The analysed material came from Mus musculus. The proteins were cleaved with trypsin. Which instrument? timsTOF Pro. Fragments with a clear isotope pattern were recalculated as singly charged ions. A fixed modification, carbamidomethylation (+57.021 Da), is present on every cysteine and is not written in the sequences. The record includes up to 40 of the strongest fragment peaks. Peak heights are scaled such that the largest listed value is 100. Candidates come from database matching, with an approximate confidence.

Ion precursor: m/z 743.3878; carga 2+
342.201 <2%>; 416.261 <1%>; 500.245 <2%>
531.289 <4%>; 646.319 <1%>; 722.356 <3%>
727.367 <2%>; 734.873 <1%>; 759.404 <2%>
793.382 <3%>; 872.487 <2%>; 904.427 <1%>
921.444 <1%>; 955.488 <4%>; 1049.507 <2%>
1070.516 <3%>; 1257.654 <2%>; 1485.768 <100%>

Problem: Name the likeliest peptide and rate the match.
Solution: VERDNLIDDLQR (confidence 99%)

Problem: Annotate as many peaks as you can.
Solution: 416.261 (y3+), 500.245 (b4+), 531.289 (y4+), 646.319 (y5+), 727.367 (b6+), 734.873 (p-NH3++), 759.404 (y6+), 872.487 (y7+), 955.488 (b8+), 1070.516 (b9+), 1257.654 (y10+), 1485.768 (p+)

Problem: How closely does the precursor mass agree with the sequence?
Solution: With a calculated m/z of 743.3864, the error comes to +1.8 ppm.